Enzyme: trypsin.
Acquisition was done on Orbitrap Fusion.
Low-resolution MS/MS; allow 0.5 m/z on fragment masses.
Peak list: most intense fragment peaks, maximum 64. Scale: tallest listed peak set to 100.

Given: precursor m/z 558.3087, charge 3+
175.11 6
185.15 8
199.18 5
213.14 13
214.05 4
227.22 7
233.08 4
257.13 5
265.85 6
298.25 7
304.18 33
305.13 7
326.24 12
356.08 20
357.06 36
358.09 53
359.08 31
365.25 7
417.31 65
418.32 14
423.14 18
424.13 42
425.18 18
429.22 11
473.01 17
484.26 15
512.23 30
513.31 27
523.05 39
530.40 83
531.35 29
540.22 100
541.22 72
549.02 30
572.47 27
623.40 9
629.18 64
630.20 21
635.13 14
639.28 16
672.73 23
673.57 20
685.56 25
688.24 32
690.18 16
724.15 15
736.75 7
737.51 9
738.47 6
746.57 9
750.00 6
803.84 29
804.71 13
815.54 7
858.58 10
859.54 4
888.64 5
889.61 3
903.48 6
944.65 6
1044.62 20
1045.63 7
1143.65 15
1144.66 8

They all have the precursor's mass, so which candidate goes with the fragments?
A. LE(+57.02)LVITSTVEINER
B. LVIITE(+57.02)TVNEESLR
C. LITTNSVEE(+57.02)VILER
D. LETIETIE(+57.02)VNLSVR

C, peptide LITTNSVEE(+57.02)VILER.

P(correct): 0.85
Matched peaks: y1 (175.11) | a2 (199.18) | b2 (227.22) | y4²⁺ (265.85) | y2 (304.18) | b7²⁺ (365.25) | y3 (417.31) | y3 M+1 (418.32) | b4 (429.22) | y7²⁺ (473.01) | b9²⁺ (523.05) | y4 (530.40) | y4 M+1 (531.35) | b10²⁺ (572.47) | b11²⁺ or y5 (629.18) | b12²⁺ (685.56) | y12²⁺ (724.15) | b13²⁺ (750.00) | y6 (815.54) | b8 (858.58) | b8 M+1 (859.54) | y7 (944.65) | b9 (1044.62) | b9 M+1 (1045.63) | b10 (1143.65) | b10 M+1 (1144.66)